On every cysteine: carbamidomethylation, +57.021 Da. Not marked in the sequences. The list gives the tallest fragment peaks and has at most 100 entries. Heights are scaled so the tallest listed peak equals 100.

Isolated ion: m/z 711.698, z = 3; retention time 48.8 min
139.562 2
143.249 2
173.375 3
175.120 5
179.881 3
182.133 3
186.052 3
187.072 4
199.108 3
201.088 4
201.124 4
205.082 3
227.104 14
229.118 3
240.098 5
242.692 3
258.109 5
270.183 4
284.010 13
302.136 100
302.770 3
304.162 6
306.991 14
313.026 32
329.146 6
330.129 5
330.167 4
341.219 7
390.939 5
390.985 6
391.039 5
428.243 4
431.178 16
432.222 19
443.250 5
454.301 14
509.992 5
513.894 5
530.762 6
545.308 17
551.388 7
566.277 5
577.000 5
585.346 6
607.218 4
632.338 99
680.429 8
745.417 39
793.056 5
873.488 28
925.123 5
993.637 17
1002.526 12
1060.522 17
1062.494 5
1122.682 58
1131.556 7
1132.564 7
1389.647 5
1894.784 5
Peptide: LGVALMM(ox)AQEAEQISIQER (0.95)
Molecular formula: C89H153N25O31S2
Monoisotopic mass: 2132.0606 Da
Cleavages seen: 13 of 18
Source protein: Zinc finger CW-type PWWP domain protein 1 (ZCWPW1, Q9H0M4)
Location: 401-419
Species: Homo sapiens
Neutral mass: 2132.072 Da
Order taken from the database: L1-V3, M7-E10
Assigned peaks: [(175.12, "y1"), (270.18, "b3"), (304.16, "y2"), (329.15, "internal AQE"), (330.13, "internal EAE"), (341.22, "b4"), (428.24, "y7-H2O^2"), (432.22, "y3"), (454.30, "b5"), (545.31, "y4"), (585.35, "b6"), (632.34, "y5"), (745.42, "y6"), (873.49, "y7"), (1002.53, "y8"), (1060.52, "b10"), (1131.56, "b11"), (1132.56, "b11 iso1")]

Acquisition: The sample under study is from Homo sapiens. Proteolysis was carried out with trypsin. Fragmented by HCD.